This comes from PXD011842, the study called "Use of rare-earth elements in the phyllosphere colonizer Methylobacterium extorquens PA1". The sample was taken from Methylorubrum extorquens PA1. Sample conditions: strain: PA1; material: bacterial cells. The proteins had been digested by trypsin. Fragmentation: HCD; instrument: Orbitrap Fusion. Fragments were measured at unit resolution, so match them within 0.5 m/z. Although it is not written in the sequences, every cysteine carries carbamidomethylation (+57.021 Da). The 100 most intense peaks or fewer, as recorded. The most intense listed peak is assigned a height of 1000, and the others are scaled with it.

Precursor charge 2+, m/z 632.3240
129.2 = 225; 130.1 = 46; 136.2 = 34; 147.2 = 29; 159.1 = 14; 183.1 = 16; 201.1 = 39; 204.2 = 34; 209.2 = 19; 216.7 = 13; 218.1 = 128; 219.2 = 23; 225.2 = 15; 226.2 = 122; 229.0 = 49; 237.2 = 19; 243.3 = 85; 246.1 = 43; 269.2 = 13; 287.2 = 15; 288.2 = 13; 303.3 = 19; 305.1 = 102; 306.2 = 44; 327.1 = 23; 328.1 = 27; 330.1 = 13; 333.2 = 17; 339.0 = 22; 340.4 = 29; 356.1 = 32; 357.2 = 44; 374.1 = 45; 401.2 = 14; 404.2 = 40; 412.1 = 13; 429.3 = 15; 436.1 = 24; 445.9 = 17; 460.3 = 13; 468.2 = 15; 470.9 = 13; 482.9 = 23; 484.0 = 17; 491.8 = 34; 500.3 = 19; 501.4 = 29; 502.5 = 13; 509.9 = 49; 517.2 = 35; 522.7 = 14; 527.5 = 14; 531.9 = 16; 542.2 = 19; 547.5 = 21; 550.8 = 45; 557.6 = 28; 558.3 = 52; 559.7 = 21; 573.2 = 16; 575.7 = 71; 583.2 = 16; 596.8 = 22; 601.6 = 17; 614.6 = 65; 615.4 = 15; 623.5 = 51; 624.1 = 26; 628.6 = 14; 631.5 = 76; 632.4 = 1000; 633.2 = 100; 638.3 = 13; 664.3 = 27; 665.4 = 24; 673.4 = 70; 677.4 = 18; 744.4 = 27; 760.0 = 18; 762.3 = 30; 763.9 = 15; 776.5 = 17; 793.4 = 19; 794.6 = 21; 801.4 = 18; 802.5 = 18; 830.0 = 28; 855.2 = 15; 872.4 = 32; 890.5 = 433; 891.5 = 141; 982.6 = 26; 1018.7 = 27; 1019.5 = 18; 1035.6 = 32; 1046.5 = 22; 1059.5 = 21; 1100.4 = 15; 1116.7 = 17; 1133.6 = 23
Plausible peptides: {"MNKPEFLADAK": 0.99}
Matched intensity: 33% | Cleavages seen: 9 of 10 | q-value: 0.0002 | Protein match: Aldehyde dehydrogenase (aldA, A0A1S1P1Q5) | Position in protein: 1-11 | Taxon: Methylorubrum extorquens | Measured neutral mass: 1262.633 Da | Stretches of unproven order: M1-N2
Peaks accounted for:
- y1-H2O, 129.2
- y1, 147.2
- y2-NH3, 201.1
- y2 or a2, 218.1
- b2-NH3, 229.0
- b2, 246.1
- y3, 333.2
- b3-H2O, 356.1
- b3-NH3, 357.2
- b3, 374.1
- y4, 404.2
- y5-NH3, 500.3
- y9++, 509.9
- y5, 517.2
- b5-NH3, 583.2
- parent-H2O++, 623.5
- y6, 664.3
- y7, 793.4
- y8-H2O, 872.4
- y8, 890.5
- y8 iso1, 891.5
- b9, 1046.5
- b10-NH3, 1100.4